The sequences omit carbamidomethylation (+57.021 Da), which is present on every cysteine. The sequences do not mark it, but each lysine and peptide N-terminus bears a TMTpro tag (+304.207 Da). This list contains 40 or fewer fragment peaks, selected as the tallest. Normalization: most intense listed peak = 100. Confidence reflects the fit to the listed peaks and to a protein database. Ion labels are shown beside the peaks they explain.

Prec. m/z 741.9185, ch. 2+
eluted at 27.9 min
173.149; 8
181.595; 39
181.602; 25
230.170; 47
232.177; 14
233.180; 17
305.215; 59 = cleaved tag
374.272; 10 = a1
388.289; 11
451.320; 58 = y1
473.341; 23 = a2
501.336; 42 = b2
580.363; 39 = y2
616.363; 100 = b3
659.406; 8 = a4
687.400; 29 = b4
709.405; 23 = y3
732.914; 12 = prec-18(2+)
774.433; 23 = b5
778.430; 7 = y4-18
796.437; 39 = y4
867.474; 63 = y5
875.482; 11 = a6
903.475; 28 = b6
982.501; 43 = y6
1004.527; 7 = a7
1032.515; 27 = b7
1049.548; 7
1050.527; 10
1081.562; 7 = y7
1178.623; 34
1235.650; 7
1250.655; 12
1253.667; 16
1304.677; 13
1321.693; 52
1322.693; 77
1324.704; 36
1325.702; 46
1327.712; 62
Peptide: PVDASEEK
Certainty: confident, 99%
Mods: only the fixed ones | Elemental formula: C52[13C]14H109N11[15N]4O22 | Theoretical neutral mass: 1481.8223 Da | Precursor mass error: +0.1 ppm | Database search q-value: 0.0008 | Protein: Threonine--tRNA ligase 1, cytoplasmic (Tars1, Q9D0R2) | Taxon: Mus musculus | Precursor neutral mass: 1481.822 Da | Order not fixed by the main ion series: none

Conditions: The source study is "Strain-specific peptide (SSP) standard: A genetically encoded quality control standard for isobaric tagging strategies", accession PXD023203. The sample comes from Mus musculus. Sample details: material: liver; mixed channels: liver from 8 mouse strains (129S1/SvImJ, A/J, C57BL/6J, CAST/EiJ, NOD/ShiLtJ, NZO/HlLtJ, PWK/PhJ, WSB/EiJ). The digesting enzyme was trypsin. Setup: Orbitrap Eclipse, HCD.